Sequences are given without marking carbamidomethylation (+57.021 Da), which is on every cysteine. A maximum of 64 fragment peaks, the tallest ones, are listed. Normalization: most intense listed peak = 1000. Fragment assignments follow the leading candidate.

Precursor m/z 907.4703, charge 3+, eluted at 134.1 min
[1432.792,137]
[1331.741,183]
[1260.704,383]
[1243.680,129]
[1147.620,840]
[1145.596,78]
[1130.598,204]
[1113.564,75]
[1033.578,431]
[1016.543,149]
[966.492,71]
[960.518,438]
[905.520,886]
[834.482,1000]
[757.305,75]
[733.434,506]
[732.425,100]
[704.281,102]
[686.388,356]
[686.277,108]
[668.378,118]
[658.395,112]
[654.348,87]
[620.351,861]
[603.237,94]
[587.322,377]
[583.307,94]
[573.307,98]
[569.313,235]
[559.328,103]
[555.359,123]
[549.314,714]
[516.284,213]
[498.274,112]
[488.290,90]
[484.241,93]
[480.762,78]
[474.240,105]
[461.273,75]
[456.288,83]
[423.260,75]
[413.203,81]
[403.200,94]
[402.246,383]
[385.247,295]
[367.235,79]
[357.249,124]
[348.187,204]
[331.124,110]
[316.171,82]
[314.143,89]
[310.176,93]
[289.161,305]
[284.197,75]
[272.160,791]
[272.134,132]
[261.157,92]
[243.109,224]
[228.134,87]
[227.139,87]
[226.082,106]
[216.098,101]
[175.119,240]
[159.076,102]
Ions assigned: [(159.076, "b2+"), (175.119, "y1+"), (216.098, "internal-SQ"), (228.134, "internal-LN"), (243.109, "internal-NQ"), (272.134, "y2-NH3+"), (272.160, "b3+"), (284.197, "internal-GLL"), (289.161, "y2+"), (316.171, "internal-LMA"), (331.124, "internal-SQD"), (357.249, "a4+"), (367.235, "b4-H2O+"), (385.247, "b4+"), (402.246, "y3+"), (488.290, "a5+"), (498.274, "b5-H2O+"), (516.284, "b5+"), (549.314, "y4+"), (559.328, "a6+"), (569.313, "b6-H2O+"), (587.322, "b6+"), (620.351, "y5+"), (658.395, "a7+"), (668.378, "b7-H2O+"), (686.388, "b7+"), (733.434, "y6+"), (834.482, "y7+"), (905.520, "y8+"), (1016.543, "y9-NH3+"), (1033.578, "y9+"), (1130.598, "y10-NH3+"), (1147.620, "y10+"), (1243.680, "y11-NH3+"), (1260.704, "y11+"), (1331.741, "y12+"), (1432.792, "y13+")]
Sequence: TGLLMAVSQDSGQTALNQATLAFLNR
P(correct): 0.99
Mass error: -2.7 ppm; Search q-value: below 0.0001; Observed mass: 2719.389 Da; Order not shown by the fragments: T1-G2, S8-Q13
Likely also present: APSEVVAATSAFLQNSGQPMASLISGGK (3+, m/z 906.80): y3+ 261.157, y4+ 348.187, y5+ 461.273, b5+ 484.241, b6+ 583.307, b7+ 654.348, y8+ 732.425, y10+ 960.518, y12+ 1145.596

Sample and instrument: The study's record names Alteromonas macleodii and Ruegeria pomeroyi DSS-3. Sample conditions: strain: DSS-3; material: cells; medium: acetate. The enzyme used for digestion was trypsin. Acquired on Orbitrap Fusion.